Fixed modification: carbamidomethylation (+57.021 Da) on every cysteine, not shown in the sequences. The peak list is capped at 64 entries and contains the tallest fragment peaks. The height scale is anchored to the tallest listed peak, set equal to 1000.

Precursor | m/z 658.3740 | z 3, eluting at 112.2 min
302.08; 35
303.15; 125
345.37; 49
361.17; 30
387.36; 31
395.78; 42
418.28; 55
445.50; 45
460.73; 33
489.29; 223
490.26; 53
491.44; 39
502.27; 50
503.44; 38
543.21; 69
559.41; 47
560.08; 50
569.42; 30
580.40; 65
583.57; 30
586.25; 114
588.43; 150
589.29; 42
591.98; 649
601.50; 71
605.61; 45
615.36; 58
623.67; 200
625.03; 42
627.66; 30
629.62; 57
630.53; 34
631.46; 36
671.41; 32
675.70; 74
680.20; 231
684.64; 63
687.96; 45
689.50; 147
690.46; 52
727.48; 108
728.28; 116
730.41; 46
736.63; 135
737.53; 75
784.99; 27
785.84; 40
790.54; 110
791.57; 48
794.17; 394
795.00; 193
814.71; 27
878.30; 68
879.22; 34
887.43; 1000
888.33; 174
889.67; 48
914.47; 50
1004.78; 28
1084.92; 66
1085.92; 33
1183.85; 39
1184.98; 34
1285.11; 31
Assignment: SLWDILKLDVTTVADRK
Certainty: firm
Molecular formula: C89H149N23O27
Theoretical neutral mass: 1972.0993 Da
Bond coverage: 13 of 16
Source protein: Apolipoprotein B (APOB, A0A8V0XV56)
Position in protein: 3677-3693
Neutral mass: 1972.100 Da
Fragment matches:
302.08; 35 <unassigned>
303.15; 125 <y2>
345.37; 49 <unassigned>
361.17; 30 <unassigned>
387.36; 31 <b3>
395.78; 42 <y7²⁺>
418.28; 55 <y3>
445.50; 45 <y8²⁺>
460.73; 33 <unassigned>
489.29; 223 <y4>
490.26; 53 <y4 isotope>
491.44; 39 <unassigned>
502.27; 50 <b4>
503.44; 38 <unassigned>
543.21; 69 <unassigned>
559.41; 47 <y10²⁺>
560.08; 50 <unassigned>
569.42; 30 <unassigned>
580.40; 65 <unassigned>
583.57; 30 <unassigned>
586.25; 114 <unassigned>
588.43; 150 <y5>
589.29; 42 <y5 isotope>
591.98; 649 <y15³⁺>
601.50; 71 <unassigned>
605.61; 45 <unassigned>
615.36; 58 <b5>
623.67; 200 <y11²⁺>
625.03; 42 <unassigned>
627.66; 30 <unassigned>
629.62; 57 <unassigned>
630.53; 34 <unassigned>
631.46; 36 <unassigned>
671.41; 32 <unassigned>
675.70; 74 <unassigned>
680.20; 231 <y12²⁺>
684.64; 63 <unassigned>
687.96; 45 <unassigned>
689.50; 147 <y6>
690.46; 52 <y6 isotope>
727.48; 108 <y13-H2O²⁺>
728.28; 116 <y13-NH3²⁺ or b6>
730.41; 46 <unassigned>
736.63; 135 <y13²⁺>
737.53; 75 <unassigned>
784.99; 27 <unassigned>
785.84; 40 <unassigned>
790.54; 110 <y7>
791.57; 48 <y7 isotope>
794.17; 394 <y14²⁺>
795.00; 193 <unassigned>
814.71; 27 <unassigned>
878.30; 68 <unassigned>
879.22; 34 <unassigned>
887.43; 1000 <y15²⁺>
888.33; 174 <unassigned>
889.67; 48 <y8>
914.47; 50 <unassigned>
1004.78; 28 <unassigned>
1084.92; 66 <unassigned>
1085.92; 33 <unassigned>
1183.85; 39 <b10>
1184.98; 34 <b10 isotope>
1285.11; 31 <unassigned>

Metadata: The biological material was derived from Gallus gallus. Sample details: strain: Lohmann Tradition laying hens; material: egg vitelline membrane; time: 0 days (freshly laid); treatment: none (freshly laid). Proteins were digested with trypsin. Instrument = LTQ Orbitrap Velos. Low-resolution MS/MS; allow 0.5 m/z on fragment masses.